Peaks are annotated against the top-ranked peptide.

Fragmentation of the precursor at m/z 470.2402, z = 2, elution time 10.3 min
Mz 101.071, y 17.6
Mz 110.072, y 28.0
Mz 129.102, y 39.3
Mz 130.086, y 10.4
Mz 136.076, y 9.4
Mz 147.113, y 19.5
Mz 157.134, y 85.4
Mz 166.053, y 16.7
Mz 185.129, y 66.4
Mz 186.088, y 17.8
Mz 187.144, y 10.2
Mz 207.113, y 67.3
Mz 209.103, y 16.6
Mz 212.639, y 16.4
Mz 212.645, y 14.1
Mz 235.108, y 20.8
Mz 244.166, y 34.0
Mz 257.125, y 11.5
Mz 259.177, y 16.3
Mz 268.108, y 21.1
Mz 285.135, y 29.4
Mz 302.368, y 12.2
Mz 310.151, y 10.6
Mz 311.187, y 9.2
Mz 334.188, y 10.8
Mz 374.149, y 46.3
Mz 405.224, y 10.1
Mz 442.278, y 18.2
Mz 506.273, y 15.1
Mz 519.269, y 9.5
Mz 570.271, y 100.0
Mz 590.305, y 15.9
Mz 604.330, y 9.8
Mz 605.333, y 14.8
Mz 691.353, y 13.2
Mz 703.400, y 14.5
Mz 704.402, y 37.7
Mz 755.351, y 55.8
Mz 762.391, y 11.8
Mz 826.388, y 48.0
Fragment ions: Q immonium 101.071, H immonium 110.072, a2+ 157.134, y1+ 166.053, b2+ 185.129, internal-GQ 186.088, internal-HA 209.103, internal-AGQ 257.125, y3-CH4SO+ 310.151, internal-PVH 334.188, y3+ 374.149, internal-PVHA 405.224, y5-CH4SO+ 506.273, y5+ 570.271, y7-CH4SO+ 691.353, y7+ 755.351, y8-CH4SO+ 762.391, y8+ 826.388
Proposed sequence: IAGQPVHAM(ox)
Probability correct: 99%
Alternative assignments: nothing close
PTMs: oxidation on M9
Molecular formula: C40H66N12O12S
Theoretical neutral mass: 938.4644 Da
Precursor mass error: +1.6 ppm
Intensity explained: 56%
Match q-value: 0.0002
Neutral mass: 938.466 Da
Cleavage: one end was not made by the enzyme
Stretches of unproven order: G3-Q4, P5-V6, H7-A8

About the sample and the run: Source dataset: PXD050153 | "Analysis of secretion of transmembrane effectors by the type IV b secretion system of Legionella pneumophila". The sample comes from Legionella pneumophila. The proteins had been digested by trypsin. Setup: Q Exactive, HCD.